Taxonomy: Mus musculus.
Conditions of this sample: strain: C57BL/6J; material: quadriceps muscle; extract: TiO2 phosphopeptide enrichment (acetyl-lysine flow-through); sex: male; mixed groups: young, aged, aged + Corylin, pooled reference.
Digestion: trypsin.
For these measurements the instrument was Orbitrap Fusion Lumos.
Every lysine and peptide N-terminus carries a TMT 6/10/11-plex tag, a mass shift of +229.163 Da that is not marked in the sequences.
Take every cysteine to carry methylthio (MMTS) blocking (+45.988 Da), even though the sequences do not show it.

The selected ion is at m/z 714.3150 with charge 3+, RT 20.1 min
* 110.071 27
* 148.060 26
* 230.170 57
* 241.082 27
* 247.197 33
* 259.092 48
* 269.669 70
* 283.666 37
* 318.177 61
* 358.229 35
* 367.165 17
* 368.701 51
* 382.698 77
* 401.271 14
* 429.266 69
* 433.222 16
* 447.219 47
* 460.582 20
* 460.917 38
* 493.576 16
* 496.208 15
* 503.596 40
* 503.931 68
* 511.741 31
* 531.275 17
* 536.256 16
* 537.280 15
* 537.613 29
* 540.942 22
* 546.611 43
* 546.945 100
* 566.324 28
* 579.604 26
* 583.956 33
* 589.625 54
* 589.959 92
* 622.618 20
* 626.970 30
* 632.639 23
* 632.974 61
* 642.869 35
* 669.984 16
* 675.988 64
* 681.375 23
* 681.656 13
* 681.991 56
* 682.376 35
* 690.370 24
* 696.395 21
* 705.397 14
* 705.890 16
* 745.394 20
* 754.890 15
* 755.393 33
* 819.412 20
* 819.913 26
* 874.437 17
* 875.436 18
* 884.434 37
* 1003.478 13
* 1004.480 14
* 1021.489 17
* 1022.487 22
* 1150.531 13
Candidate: QAHS(ph)EEEKEEEEE (prob. 0.99)
Modified residues: phosphorylation on S4
Calculated mass: 2139.9251 Da
Share of listed intensity explained: 37%
Protein's organism: Mus musculus
Neutral mass: 2139.923 Da
Assigned peaks: [(110.07, "imm H"), (148.06, "y1"), (230.17, "tag ion"), (259.09, "y2-H2O"), (283.67, "b3(2+)"), (318.18, "b4-H3PO4(2+)"), (358.23, "b1"), (367.17, "b4(2+)"), (382.70, "b5-H3PO4(2+)"), (401.27, "a2"), (429.27, "b2"), (447.22, "b6-H3PO4(2+)"), (496.21, "b6(2+)"), (511.74, "b7-H3PO4(2+)"), (566.32, "b3"), (681.66, "prec-H3PO4(3+)"), (690.37, "b8-H3PO4(2+)"), (745.39, "int EEEK"), (754.89, "b9-H3PO4(2+)"), (819.41, "b10-H3PO4(2+)"), (819.91, "b10-H3PO4(2+) iso1"), (1003.48, "y6-H2O"), (1004.48, "y6-H2O iso1"), (1021.49, "y6"), (1022.49, "y6 iso1"), (1150.53, "y7")]